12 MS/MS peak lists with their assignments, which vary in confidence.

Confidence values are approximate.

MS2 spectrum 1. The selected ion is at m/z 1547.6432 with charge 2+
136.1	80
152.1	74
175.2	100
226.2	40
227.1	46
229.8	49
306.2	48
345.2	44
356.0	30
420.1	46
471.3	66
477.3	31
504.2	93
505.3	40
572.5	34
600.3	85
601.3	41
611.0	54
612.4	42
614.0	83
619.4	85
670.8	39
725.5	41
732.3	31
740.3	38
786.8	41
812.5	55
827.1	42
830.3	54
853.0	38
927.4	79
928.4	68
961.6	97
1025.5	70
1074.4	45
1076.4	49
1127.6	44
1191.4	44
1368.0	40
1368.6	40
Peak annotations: 175.2 is y1 +R, 504.2 is y4 +TVE, 619.4 is y5 +D, 961.6 is y8 +VNE, 1076.4 is y9 +D, 1191.4 is y10 +D, 345.2 is b3 +TSR, 1025.5 is b9, 471.3 is b5-H3PO4, 600.3 is b6-H3PO4, 812.5 is b8-H3PO4, 927.4 is b9-H3PO4, 505.3 is y4 isotope, 601.3 is b6-H3PO4 isotope
Matches:
1. TSRGS(+79.97)EPDDAQLQPPEDDDVNEDTVER, toss-up
2. TS(+79.97)RGSEPDDAQLQPPEDDDVNEDTVER, long shot
3. T(+79.97)SRGSEPDDAQLQPPEDDDVNEDTVER, long shot
Source protein: RELT-like protein 2 (Rell2, Q8BRJ3) | Organism: Mus musculus

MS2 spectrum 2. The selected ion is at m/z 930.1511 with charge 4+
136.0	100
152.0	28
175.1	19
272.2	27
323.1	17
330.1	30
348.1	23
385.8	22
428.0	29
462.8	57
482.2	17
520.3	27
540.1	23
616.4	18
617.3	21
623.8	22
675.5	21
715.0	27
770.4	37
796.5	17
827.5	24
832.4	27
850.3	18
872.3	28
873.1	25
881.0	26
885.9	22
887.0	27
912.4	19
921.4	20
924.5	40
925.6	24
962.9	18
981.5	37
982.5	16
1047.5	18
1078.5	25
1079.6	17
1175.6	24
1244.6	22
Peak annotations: -
Matches: no reliable match

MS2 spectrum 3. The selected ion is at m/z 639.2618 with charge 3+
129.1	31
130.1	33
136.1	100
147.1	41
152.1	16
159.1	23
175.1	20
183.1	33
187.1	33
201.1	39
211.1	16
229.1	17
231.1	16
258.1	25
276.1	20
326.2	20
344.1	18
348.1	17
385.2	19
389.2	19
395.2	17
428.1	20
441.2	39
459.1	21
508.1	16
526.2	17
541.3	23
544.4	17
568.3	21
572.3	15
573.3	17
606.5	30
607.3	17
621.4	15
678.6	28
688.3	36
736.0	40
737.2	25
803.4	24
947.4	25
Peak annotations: 147.1 is y1 +K, 276.1 is y2 +E, 389.2 is y3 +I, 229.1 is b2 +EV, 344.1 is b3 +D, 459.1 is b4 +D, 572.3 is b5 +I, 508.1 is b10++, 129.1 is y1-H2O, 258.1 is y2-H2O, 573.3 is y5-H3PO4, 688.3 is y6-H3PO4, 803.4 is y7-H3PO4, 947.4 is y9-H3PO4, 211.1 is b2-H2O, 326.2 is b3-H2O, 441.2 is b4-H2O, 201.1 is a2
Matches:
1. EVDDILGEGSDDS(+79.97)DIEK, very likely
Bond coverage: 8 of 16 | Source protein: RNA polymerase II subunit A C-terminal domain phosphatase (Ctdp1, Q7TSG2) | Organism: Mus musculus

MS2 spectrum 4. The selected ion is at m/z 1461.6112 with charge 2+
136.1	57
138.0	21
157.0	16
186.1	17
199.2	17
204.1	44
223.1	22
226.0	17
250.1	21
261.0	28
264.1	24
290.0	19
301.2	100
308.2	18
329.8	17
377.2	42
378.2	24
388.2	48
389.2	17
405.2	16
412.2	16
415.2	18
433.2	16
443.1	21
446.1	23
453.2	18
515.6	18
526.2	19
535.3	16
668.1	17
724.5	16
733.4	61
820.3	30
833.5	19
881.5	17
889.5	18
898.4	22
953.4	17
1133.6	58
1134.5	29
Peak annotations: -
Matches: unidentified

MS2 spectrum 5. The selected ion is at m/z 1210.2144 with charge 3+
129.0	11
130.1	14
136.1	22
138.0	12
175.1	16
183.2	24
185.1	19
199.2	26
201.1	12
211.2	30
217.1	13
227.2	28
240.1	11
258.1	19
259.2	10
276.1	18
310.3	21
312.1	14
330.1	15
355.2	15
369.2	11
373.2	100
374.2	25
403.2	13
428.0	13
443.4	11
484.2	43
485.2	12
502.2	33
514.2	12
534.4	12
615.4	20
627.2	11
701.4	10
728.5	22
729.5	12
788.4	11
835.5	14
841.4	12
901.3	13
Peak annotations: -
Matches: not identified

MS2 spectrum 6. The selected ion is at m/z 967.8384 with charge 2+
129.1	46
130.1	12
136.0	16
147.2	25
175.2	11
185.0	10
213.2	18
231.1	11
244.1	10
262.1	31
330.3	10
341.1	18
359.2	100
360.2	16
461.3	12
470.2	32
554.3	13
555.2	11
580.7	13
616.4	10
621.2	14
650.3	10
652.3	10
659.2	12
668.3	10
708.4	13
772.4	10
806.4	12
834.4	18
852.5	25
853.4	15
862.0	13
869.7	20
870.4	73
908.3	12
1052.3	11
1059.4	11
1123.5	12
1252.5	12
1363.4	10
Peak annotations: -
Matches: no confident match

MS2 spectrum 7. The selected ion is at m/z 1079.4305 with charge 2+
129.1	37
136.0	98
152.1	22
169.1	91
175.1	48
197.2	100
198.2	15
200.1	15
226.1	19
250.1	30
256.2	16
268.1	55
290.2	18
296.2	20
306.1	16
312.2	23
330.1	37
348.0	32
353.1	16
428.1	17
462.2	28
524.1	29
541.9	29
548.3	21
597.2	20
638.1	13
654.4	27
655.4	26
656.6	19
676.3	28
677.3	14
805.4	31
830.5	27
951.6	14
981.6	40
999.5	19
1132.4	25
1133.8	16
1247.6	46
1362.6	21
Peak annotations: -
Matches: not identified

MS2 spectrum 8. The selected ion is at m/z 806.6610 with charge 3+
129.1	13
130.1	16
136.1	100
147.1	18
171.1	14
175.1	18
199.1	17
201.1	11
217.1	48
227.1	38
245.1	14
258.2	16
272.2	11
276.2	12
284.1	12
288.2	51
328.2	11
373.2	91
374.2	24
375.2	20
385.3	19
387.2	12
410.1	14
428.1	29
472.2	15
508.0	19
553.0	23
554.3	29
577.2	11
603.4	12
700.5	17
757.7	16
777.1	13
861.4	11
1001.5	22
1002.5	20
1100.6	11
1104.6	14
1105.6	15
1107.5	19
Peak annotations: -
Matches: no peptide assigned

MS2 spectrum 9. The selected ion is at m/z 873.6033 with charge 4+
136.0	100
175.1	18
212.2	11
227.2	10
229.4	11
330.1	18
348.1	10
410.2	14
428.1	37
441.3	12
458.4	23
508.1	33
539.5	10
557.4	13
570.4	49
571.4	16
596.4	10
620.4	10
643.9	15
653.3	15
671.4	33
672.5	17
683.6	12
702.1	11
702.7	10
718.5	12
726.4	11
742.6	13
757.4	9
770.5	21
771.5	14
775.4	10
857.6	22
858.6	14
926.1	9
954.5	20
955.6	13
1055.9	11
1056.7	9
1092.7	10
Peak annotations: -
Matches: unknown

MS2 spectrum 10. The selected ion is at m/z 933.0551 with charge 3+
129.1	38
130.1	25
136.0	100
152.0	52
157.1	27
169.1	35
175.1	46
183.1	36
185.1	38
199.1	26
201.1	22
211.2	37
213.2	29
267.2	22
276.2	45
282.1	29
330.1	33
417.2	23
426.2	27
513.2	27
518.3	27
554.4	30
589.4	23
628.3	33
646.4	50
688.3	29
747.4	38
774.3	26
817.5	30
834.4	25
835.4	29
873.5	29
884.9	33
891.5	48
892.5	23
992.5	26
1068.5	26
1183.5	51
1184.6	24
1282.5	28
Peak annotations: -
Matches: unassigned

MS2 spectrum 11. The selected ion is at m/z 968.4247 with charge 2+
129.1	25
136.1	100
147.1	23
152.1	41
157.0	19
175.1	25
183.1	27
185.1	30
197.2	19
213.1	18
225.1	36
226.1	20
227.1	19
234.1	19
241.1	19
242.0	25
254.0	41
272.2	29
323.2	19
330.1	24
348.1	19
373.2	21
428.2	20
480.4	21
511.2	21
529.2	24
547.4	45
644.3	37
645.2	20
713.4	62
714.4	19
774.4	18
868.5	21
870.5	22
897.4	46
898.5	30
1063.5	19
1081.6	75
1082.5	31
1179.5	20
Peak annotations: 147.1 is y1 +K, 234.1 is y2 +S, 547.4 is y5 +PTD, 1082.5 is y10, 1179.5 is y11 +P, 373.2 is b4, 644.3 is b7 +SSP, 713.4 is y7-H3PO4, 897.4 is y9-H3PO4, 1081.6 is y11-H3PO4, 645.2 is b7 isotope
Matches:
1. MGPSSSPIPSPSPS(+79.97)PTDSK, very likely
2. MGPSSSPIPSPS(+79.97)PSPTDSK, long shot
Bond coverage: 7 of 18 | Source protein: Protein kinase C gamma type (Prkcg, P63318) | Organism: Mus musculus

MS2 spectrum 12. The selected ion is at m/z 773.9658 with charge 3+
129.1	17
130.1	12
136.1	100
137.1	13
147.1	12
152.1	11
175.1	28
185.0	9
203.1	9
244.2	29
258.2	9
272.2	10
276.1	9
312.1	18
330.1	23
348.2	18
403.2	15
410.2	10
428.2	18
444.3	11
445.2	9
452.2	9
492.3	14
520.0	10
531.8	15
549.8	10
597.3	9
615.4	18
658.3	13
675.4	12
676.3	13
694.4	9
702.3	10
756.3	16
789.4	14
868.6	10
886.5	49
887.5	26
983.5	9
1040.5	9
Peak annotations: -
Matches: no confident match

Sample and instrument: The specimen is from Mus musculus. Data acquired on Orbitrap Fusion Lumos. Fragment masses are of low resolution, good to about 0.5 m/z.